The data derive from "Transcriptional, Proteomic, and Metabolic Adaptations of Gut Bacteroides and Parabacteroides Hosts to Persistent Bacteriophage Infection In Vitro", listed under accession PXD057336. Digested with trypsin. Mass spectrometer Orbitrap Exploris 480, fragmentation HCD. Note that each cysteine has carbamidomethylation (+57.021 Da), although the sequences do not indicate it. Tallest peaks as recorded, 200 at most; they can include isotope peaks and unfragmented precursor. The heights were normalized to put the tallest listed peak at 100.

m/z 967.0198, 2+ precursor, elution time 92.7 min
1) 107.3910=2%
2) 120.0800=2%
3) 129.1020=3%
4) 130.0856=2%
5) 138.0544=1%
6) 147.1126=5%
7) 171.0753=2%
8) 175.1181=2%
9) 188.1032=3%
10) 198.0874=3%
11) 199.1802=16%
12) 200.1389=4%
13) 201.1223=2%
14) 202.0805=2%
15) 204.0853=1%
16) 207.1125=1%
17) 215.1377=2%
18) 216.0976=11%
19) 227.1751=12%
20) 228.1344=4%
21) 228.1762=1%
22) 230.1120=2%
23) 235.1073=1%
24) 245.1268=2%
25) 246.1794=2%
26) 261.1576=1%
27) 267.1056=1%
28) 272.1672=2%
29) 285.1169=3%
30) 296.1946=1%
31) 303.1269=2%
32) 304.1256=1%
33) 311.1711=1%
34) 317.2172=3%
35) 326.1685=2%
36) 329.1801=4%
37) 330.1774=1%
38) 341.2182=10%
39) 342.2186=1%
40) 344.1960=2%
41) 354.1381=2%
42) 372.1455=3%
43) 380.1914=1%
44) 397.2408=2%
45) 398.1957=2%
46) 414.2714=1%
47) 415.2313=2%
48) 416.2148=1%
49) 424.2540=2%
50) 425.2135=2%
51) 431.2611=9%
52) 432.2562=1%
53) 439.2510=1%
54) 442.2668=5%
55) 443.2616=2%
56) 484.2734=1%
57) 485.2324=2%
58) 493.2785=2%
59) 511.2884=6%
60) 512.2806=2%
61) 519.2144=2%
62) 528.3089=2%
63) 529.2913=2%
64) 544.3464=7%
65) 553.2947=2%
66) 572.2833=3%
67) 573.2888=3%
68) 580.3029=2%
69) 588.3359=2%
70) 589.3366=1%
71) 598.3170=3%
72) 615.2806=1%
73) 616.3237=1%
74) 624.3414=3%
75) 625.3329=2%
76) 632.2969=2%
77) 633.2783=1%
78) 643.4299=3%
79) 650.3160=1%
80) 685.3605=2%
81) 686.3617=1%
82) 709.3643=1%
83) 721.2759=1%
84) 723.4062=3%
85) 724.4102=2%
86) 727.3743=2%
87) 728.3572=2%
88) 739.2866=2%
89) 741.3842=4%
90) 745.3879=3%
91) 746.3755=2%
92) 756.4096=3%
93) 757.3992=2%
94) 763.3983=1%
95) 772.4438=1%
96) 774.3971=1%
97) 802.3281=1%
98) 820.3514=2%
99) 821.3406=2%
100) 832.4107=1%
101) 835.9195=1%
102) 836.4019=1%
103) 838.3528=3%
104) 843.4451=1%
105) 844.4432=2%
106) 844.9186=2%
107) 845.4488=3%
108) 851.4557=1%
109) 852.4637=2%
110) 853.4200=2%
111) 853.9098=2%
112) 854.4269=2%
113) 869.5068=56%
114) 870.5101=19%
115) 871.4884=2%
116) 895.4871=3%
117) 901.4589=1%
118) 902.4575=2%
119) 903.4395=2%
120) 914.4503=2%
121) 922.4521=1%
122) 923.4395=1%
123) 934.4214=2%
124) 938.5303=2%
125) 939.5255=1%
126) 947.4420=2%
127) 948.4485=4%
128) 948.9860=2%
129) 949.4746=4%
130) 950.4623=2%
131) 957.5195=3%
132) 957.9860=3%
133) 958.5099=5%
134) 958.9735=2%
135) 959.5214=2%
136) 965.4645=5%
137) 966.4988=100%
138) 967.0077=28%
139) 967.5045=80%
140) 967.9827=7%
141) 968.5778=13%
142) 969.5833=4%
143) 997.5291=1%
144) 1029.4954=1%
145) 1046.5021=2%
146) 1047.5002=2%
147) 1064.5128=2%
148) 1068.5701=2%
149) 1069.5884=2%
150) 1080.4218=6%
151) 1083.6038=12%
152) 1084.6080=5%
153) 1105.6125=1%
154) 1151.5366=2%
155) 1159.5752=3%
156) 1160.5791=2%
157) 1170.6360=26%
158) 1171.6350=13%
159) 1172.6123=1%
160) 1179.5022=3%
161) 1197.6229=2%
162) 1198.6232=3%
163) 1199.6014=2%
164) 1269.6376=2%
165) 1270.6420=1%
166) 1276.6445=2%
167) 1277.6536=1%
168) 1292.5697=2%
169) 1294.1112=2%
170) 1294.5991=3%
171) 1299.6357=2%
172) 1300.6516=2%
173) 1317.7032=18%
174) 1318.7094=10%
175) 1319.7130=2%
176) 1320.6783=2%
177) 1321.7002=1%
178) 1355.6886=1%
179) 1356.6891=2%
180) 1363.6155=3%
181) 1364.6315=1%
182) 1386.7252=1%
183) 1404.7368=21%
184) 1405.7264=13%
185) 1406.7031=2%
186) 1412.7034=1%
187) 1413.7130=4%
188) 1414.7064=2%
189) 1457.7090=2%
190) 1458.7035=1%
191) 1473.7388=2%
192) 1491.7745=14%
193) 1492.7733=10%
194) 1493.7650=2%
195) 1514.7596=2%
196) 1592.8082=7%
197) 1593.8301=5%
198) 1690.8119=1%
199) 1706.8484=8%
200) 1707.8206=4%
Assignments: [(147.1126, "y1 +K"), (246.1794, "y2 +V"), (317.2172, "y3 +A"), (431.2611, "y4 +N"), (544.3464, "y5 +I"), (869.5068, "y8 +PEV"), (1083.6038, "y10 +DV"), (1170.6360, "y11 +S"), (1317.7032, "y12 +F"), (1404.7368, "y13 +S"), (1491.7745, "y14 +S"), (1592.8082, "y15 +T"), (1706.8484, "y16 +N"), (227.1751, "b2 +II"), (341.2182, "b3 +N"), (442.2668, "b4 +T"), (529.2913, "b5 +S"), (616.3237, "b6 +S"), (763.3983, "b7 +F"), (1064.5128, "b10 +SDV"), (129.1020, "y1-H2O"), (130.0856, "y1-NH3"), (1386.7252, "y13-H2O"), (844.9186, "y16-H2O^2"), (901.4589, "y17-H2O^2"), (424.2540, "b4-H2O"), (511.2884, "b5-H2O"), (598.3170, "b6-H2O"), (745.3879, "b7-H2O"), (832.4107, "b8-H2O"), (947.4420, "b9-H2O"), (1046.5021, "b10-H2O"), (1047.5002, "b10-NH3"), (199.1802, "a2"), (414.2714, "a4"), (588.3359, "a6"), (958.5099, "p-NH3^2"), (188.1032, "internal-NT-CO"), (198.0874, "internal-NT-H2O"), (200.1389, "internal-IN-CO"), (207.1125, "internal-SF-CO"), (216.0976, "internal-NT"), (228.1344, "internal-IN"), (235.1073, "internal-SF"), (285.1169, "internal-NTS-H2O"), (303.1269, "internal-NTS"), (311.1711, "internal-INT-H2O"), (326.1685, "internal-VPE"), (329.1801, "internal-INT"), (416.2148, "internal-INTS"), (439.2510, "internal-PEVI"), (553.2947, "internal-PEVIN"), (120.0800, "Imm-F"), (228.1762, "b2+i"), (342.2186, "b3+i"), (589.3366, "a6+i"), (870.5101, "y8+i"), (1084.6080, "y10+i"), (1171.6350, "y11+i"), (1318.7094, "y12+i"), (1319.7130, "y12+2i"), (1492.7733, "y14+i"), (1493.7650, "y14+2i")]
Peptide matches:
1) IINTSSFSDVPEVINAVK (confidence 0.99)
Mass error: +2.4 ppm; Intensity explained: 43%; Cleavages seen: 13 of 17; Protein: Long-chain fatty acid--CoA ligase (DWX27_10305, A0A412P9D3); Order not fixed by the main ion series: D9-V10, P11-V13